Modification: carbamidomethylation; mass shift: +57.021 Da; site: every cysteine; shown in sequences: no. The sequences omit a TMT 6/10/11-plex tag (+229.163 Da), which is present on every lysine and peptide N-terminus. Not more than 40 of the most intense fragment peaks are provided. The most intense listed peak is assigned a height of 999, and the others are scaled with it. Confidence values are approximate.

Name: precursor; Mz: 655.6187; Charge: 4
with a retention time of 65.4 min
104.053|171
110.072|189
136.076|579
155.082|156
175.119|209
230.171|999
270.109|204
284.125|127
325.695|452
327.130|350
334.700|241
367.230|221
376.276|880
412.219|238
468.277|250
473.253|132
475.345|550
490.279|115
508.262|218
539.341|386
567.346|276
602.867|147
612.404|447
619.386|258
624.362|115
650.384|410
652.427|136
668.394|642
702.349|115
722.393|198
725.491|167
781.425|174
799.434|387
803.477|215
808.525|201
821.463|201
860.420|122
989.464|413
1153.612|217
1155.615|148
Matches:
#1 HTVTMIPGDGIGPELM(+15.99)LHVK: probable
Modified residues: oxidation on M16
Mass error: +4.8 ppm
Share of listed intensity explained: 64%
Backbone bonds with an ion: 9 of 19
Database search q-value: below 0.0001
Protein: Isocitrate dehydrogenase [NAD] subunit gamma 1, mitochondrial (Idh3g, P70404)
Organism: Mus musculus
Neutral mass: 2618.446 Da
Residues the ladder does not order: I6-M16
Labelled peaks: immonium M (104.053), immonium H (110.072), internal PG (155.082), whole tag (230.171), internal PGD (270.109), internal GPE (284.125), b4-H2O(2+) (325.695), internal PGDG (327.130), b4(2+) (334.700), b1 (367.230), y1 (376.276), b2 (468.277), y2 (475.345), b3 (567.346), y3 (612.404), b4-H2O (650.384), b4 (668.394), y4 (725.491), b5-H2O (781.425), b5 (799.434), y5-CH4SO (808.525)

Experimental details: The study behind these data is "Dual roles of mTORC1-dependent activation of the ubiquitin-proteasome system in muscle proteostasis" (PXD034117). Organism of origin: Mus musculus. The peptides come from proteins digested with trypsin. Mass spectrometer used: Q Exactive HF.